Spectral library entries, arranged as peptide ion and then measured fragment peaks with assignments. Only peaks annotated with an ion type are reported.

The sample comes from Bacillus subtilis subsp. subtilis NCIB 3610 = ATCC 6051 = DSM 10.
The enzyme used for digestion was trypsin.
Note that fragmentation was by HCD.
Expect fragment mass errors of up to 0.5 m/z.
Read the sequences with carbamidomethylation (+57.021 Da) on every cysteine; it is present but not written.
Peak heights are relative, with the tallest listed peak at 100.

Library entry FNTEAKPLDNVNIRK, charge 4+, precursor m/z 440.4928
262.17 15 b2
303.28 8 y2
315.48 8 y5++
357.12 16 y9+++
423.48 8 y11+++
429.84 13 y7++
486.51 12 y8++
492.21 8 b4
513.30 18 y4-NH3
530.37 59 y4
531.35 13 y4 isotope
535.10 100 y9++
629.39 13 y5
634.69 24 y11++
690.05 9 y12-H2O++
699.17 16 y12++
743.33 14 y6
858.45 17 y7
859.47 8 y7 isotope
971.49 7 y8
1068.51 21 y9
1069.51 12 y9 isotope
ID confidence: confident, 99%

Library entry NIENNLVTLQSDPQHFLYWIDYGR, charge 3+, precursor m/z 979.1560
228.19 66 b2
232.03 16 y2
340.12 30 b3-NH3
357.19 38 b3
395.14 100 y3
396.18 18 y3 isotope
453.14 18 b4-H2O
471.15 26 b4
510.15 45 y4
511.19 11 y4 isotope
623.23 33 y5
624.26 12 y5 isotope
681.22 13 b6-NH3
685.52 26 y10++
698.31 14 b6
749.35 10 y11++
798.14 57 y12++
809.29 41 y6
810.30 19 y6 isotope
899.06 13 y14++
963.23 12 y15++
972.42 36 y7
973.49 25 y7 isotope
1019.95 37 y16++
1070.48 92 y17++
1085.47 28 y8
ID confidence: confident, 99%

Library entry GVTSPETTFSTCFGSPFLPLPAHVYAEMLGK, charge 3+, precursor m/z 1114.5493
204.13 33 y2
240.12 38 b3-H2O
258.13 30 b3
300.16 13 y3-NH3
317.17 24 y3
327.21 55 b4-H2O
345.13 12 b4
448.20 23 y4
524.27 13 y9++
553.17 10 b6-H2O
571.17 9 b6
577.22 15 y5
608.51 100 y11++
648.17 21 y6
713.69 64 y13++
755.26 10 b8-H2O
811.27 32 y7
935.97 13 y17++
1000.17 35 y27+++
1047.43 15 y9
1048.44 9 y9 isotope
1168.57 26 y21++
ID confidence: confident, 99%

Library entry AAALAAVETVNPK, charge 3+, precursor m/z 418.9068
214.14 36 b3
226.13 21 y2-H2O or b6-H2O++
244.23 100 y2
285.15 38 b7++
327.16 35 b4
358.17 43 y3
359.20 10 y3 isotope
398.17 57 b5
399.15 16 b5 isotope
457.21 25 y4
469.22 33 b6
558.23 67 y5
559.28 22 y5 isotope
687.25 71 y6
688.26 25 y6 isotope
786.35 12 y7
ID confidence: confident, 99%